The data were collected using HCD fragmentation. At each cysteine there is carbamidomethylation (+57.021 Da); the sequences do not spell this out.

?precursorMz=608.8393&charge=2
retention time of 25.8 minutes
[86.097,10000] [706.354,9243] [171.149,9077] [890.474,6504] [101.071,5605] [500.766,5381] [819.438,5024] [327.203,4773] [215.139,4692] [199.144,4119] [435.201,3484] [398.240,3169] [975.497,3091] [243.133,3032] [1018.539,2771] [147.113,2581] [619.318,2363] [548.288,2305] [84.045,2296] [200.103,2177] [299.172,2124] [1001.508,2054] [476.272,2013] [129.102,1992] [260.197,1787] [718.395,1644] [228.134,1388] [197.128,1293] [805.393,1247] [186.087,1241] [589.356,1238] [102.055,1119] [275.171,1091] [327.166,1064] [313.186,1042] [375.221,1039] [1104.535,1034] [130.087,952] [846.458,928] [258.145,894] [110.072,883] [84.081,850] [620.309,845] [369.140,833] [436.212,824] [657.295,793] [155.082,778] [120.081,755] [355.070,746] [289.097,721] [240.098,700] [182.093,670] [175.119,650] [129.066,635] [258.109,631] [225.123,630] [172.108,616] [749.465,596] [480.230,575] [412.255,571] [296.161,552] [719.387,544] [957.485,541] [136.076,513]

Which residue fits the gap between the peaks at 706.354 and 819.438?
Measured gap 113.084 versus residue mass 113.084: a match to leucine or isoleucine (L/I).

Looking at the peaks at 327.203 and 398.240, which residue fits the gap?
The step is 71.037; alanine (A) has residue mass 71.037 and matches it.

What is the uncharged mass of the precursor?
Multiplying (m/z − 1.00728) by 2 gives a neutral mass of 1215.664 Da.

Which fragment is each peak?
147.11 y1 +K
275.17 y2 +Q
435.20 y3 +C
548.29 y4 +L
619.32 y5 +A
706.35 y6 +S
819.44 y7 +I
890.47 y8 +A
1018.54 y9 +Q
199.14 b2 +VV
327.20 b3 +Q
398.24 b4 +A
129.10 y1-H2O
130.09 y1-NH3
258.15 y2-NH3
1001.51 y9-NH3
500.77 y9-H2O++
171.15 a2
172.11 internal QA-CO
200.10 internal QA
228.13 internal VQ
289.10 internal CQ
299.17 internal VQA
313.19 internal QAI
412.26 internal VQAI
84.05 imm Q-NH3
84.08 imm K-NH3
86.10 imm L/I
101.07 imm Q

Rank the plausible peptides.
{"VVQAISALCQK": "99%"}

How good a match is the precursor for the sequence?
theoretical_mz=608.8395; error=-0.4 ppm.

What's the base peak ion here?
For m/z 86.097, the assignment is imm L/I: the immonium ion of leucine or isoleucine.

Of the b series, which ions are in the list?
b2, b3 and b4.

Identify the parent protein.
Coatomer subunit gamma-2 (COPG2, Q9UBF2), residues 379 to 389; the same sequence is also encoded elsewhere (other genes: 1).